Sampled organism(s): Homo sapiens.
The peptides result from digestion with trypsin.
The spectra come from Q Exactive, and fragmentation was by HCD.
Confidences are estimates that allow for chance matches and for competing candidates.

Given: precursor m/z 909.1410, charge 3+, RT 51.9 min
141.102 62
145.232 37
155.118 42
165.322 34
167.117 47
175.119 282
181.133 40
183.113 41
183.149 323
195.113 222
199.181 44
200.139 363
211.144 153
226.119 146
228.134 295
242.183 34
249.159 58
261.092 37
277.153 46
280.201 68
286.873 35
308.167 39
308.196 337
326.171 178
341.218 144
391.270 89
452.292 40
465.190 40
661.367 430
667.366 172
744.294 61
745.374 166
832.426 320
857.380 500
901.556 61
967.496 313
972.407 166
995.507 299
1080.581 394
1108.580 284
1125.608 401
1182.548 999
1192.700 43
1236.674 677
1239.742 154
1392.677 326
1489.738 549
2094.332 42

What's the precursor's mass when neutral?
2724.401 Da, where the mass equals 3 times (m/z − 1.00728).

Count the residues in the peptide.
22 residues in total.

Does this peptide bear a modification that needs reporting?
Yes. The peptide carries the following: carbamidomethylation on C20.

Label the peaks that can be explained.
175.119	y1
744.294	y5
857.380	y6
972.407	y7
1182.548	y9
1392.677	y11
1489.738	y12
745.374	y12(2+)
277.153	b2
661.367	b5
832.426	b7
995.507	b8
1108.580	b9
1236.674	b10
667.366	b11(2+)
465.190	y3-NH3
249.159	a2
967.496	a8
1080.581	a9
167.117	internal-PP-CO
183.149	internal-PI-CO
195.113	internal-PP
211.144	internal-PI
308.196	internal-PPI
326.171	internal-PLD

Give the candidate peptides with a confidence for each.
YLRLDGNYLKPPIPLDLMMC(cam)FR - secure

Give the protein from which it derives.
Prolargin (PRELP, P51888), residues 354 to 375.

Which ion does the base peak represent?
The peak at m/z 1182.548 belongs to y9, i.e. the last 9 residues (PLDLMMCFR), charge 1+.